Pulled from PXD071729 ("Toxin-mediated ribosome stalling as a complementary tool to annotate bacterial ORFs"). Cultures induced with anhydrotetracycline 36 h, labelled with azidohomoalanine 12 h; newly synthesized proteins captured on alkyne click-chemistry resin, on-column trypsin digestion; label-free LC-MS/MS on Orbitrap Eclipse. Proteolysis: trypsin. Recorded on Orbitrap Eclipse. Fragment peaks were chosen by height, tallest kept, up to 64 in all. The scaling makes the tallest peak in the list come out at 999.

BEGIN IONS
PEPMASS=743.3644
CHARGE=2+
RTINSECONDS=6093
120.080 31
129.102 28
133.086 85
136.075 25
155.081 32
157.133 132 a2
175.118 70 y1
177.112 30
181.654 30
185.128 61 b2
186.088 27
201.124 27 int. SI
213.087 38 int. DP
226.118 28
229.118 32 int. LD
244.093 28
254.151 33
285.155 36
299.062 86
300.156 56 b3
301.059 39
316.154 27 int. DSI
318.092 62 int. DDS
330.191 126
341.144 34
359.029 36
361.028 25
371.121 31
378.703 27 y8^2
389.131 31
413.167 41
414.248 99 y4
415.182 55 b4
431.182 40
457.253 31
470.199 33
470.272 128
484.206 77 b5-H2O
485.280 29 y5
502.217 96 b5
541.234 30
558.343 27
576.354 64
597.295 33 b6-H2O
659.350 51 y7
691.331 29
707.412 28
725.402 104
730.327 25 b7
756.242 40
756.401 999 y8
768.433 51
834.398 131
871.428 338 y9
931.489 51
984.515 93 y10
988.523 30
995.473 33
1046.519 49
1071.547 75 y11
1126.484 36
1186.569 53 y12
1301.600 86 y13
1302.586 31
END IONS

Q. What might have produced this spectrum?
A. ALDDSIDPSSAPAAR, high, 99%

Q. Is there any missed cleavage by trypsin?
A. None.

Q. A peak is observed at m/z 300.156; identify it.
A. Peak m/z 300.156 -> b3: the first 3 residues (ALD), charge 1+.

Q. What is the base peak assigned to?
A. m/z: 756.401 | Ion: y8 | Description: the last 8 residues (PSSAPAAR), charge 1+

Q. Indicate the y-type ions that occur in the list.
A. y1, y4, y5, y7, y8, y9, y10, y11, y12 and y13.